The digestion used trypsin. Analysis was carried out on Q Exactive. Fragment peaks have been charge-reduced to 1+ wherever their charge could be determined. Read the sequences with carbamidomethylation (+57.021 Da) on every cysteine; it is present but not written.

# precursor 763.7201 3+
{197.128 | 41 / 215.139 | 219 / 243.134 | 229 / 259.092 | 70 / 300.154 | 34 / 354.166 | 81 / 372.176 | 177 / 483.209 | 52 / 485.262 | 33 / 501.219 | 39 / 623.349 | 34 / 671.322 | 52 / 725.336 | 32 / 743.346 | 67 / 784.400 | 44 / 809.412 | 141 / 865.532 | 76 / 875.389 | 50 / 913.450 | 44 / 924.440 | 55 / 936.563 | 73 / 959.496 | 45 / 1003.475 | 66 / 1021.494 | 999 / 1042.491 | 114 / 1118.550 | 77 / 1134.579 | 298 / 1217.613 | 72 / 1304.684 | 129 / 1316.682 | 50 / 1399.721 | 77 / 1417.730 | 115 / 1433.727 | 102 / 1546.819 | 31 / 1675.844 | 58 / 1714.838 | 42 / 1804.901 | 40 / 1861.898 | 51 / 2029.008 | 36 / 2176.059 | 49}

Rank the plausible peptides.
IEELEELEGILPDGENSFKK (prob. 99%)

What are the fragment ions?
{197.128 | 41 ? / 215.139 | 219 a2 / 243.134 | 229 b2 / 259.092 | 70 internal EE / 300.154 | 34 internal LEG / 354.166 | 81 b3-H2O / 372.176 | 177 b3 / 483.209 | 52 ? / 485.262 | 33 b4 / 501.219 | 39 internal EELE / 623.349 | 34 y5 / 671.322 | 52 ? / 725.336 | 32 b6-H2O / 743.346 | 67 b6 / 784.400 | 44 ? / 809.412 | 141 y7 / 865.532 | 76 ? / 875.389 | 50 ? / 913.450 | 44 ? / 924.440 | 55 y8 / 936.563 | 73 ? / 959.496 | 45 y17++ / 1003.475 | 66 y9-H2O / 1021.494 | 999 y9 / 1042.491 | 114 b9 / 1118.550 | 77 ? / 1134.579 | 298 y10 / 1217.613 | 72 ? / 1304.684 | 129 y12 / 1316.682 | 50 ? / 1399.721 | 77 ? / 1417.730 | 115 ? / 1433.727 | 102 y13 / 1546.819 | 31 y14 / 1675.844 | 58 y15 / 1714.838 | 42 ? / 1804.901 | 40 y16 / 1861.898 | 51 ? / 2029.008 | 36 y18-H2O / 2176.059 | 49 y19}

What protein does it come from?
Gelsolin-like domain-containing protein (NEMVEDRAFT_v1g243391, A7S7K4), residues 246 to 265.

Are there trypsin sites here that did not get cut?
1 left uncut: after K19.

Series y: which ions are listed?
y5, y7, y8, y9, y10, y12, y13, y14, y15, y16, y17 and y19.

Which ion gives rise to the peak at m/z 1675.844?
At m/z 1675.844: y15, corresponding to the last 15 residues (ELEGILPDGENSFKK), charge 1+.